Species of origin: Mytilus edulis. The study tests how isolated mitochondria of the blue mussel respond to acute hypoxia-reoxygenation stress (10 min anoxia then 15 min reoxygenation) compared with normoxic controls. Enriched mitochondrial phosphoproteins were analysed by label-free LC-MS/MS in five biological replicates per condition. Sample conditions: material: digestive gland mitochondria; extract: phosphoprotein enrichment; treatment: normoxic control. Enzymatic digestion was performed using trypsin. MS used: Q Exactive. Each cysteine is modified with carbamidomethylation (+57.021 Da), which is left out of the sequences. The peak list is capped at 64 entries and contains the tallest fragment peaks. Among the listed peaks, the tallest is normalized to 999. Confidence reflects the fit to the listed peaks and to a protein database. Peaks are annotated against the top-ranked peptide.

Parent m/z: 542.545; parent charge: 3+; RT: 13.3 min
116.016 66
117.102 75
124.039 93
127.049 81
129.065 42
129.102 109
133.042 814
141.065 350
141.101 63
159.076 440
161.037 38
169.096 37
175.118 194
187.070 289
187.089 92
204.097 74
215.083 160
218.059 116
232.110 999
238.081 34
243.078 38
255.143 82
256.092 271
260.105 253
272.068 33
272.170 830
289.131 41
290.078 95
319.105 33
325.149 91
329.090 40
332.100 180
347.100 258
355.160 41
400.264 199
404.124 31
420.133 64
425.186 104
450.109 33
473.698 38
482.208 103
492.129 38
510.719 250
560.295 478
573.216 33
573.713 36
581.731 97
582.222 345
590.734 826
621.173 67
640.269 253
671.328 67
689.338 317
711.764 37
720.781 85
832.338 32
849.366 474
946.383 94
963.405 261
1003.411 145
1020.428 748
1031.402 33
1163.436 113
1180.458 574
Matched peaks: 133.042 is immonium C(cam); 159.076 is a2; 175.118 is y1; 187.070 is b2; 218.059 is int. CG; 232.110 is int. CV-CO; 255.143 is y2-NH3; 260.105 is int. CV; 272.068 is int. EC-H2O; 272.170 is y2; 289.131 is int. CK; 290.078 is int. EC; 319.105 is a3; 329.090 is b3-H2O; 332.100 is int. CGN; 347.100 is b3; 400.264 is y3; 404.124 is int. NCE; 420.133 is int. CVC; 425.186 is y6++; 450.109 is int. CEC; 473.698 is y7-NH3++; 482.208 is y7++; 492.129 is int. CGNC; 510.719 is y8++; 560.295 is y4; 581.731 is y9-H2O++; 582.222 is y9-NH3++; 590.734 is y9++; 640.269 is y10++; 671.328 is y5-H2O; 689.338 is y5; 711.764 is y11-NH3++; 832.338 is y6-NH3; 849.366 is y6; 946.383 is y7-NH3; 963.405 is y7; 1003.411 is y8-NH3; 1020.428 is y8; 1163.436 is y9-NH3; 1180.458 is y9
Candidates, best first:
1) GECVCGNCECKPR (confidence 99%)
Mods: only the fixed ones; Elemental formula: C60H100N22O23S4; Matched intensity: 84%; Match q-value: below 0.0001; Neutral mass: 1624.613 Da